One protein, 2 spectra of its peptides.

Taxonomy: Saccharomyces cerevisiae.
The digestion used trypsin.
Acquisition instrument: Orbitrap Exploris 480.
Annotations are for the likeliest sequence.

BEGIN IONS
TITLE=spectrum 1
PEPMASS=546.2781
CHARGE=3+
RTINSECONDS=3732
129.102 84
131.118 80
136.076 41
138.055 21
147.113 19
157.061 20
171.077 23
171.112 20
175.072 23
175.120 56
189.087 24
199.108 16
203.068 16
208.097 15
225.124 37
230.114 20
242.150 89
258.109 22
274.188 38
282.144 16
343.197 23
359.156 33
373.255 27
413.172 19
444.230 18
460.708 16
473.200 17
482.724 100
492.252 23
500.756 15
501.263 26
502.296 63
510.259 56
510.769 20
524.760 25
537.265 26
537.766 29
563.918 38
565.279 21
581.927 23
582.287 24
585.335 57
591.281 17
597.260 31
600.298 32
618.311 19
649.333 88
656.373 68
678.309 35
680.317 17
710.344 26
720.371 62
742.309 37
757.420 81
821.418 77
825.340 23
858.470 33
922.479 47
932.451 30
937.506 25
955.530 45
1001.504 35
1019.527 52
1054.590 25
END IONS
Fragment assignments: 175.120 [y(1)], 274.188 [y(2)], 373.255 [y(3)], 502.296 [y(4)], 649.333 [y(5)], 720.371 [y(6)], 821.418 [y(7)], 922.479 [y(8)], 1019.527 [y(9)], 510.259 [y(9)++], 242.150 [b(2)], 343.197 [b(3)], 618.311 [b(6)], 585.335 [y(5)-CH4SO], 656.373 [y(6)-CH4SO], 757.420 [y(7)-CH4SO], 858.470 [y(8)-CH4SO], 1001.504 [y(9)-H2O], 501.263 [y(9)-H2O++], 225.124 [b(2)-NH3], 600.298 [b(6)-H2O]
Top hit: LQTSSTPTTAM(ox)EVVR
Match confidence: 99%
Lower-ranked matches: none

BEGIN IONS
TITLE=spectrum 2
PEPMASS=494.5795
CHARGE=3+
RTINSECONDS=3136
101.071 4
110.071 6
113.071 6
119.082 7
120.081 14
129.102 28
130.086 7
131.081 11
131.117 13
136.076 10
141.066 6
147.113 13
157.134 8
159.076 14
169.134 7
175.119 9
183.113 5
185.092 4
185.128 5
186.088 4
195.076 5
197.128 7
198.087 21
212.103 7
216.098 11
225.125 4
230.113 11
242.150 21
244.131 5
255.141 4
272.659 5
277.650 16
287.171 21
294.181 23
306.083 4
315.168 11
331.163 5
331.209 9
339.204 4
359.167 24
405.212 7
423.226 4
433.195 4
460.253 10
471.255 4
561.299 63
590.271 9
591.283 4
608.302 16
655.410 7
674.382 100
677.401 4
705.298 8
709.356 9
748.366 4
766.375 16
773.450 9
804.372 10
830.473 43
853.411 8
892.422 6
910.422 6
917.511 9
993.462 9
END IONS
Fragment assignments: 147.113 [y(1)], 294.181 [y(2)], 423.226 [y(3)], 608.302 [y(5)], 709.356 [y(6)], 766.375 [y(7)], 853.411 [y(8)], 910.422 [y(9)], 242.150 [b(2)], 471.255 [b(4)], 129.102 [y(1)-H2O], 130.086 [y(1)-NH3], 405.212 [y(3)-H2O], 591.283 [y(5)-NH3], 748.366 [y(7)-H2O], 892.422 [y(9)-H2O], 993.462 [y(10)-H2O], 225.125 [b(2)-NH3], 331.163 [int. TQT], 101.071 [imm. Q], 120.081 [imm. F]
Top hit: LQTQTGSGTNAEFK
Match confidence: 99%
Lower-ranked matches: none

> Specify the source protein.
Mitochondrial glycine transporter YMC1 (YMC1, P32331).

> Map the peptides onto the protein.
LQTSSTPTTAMEVVR (53-67), LQTQTGSGTNAEFK (148-161).

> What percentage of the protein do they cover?
The peptides cover 29 of the 307 residues, i.e. 9%.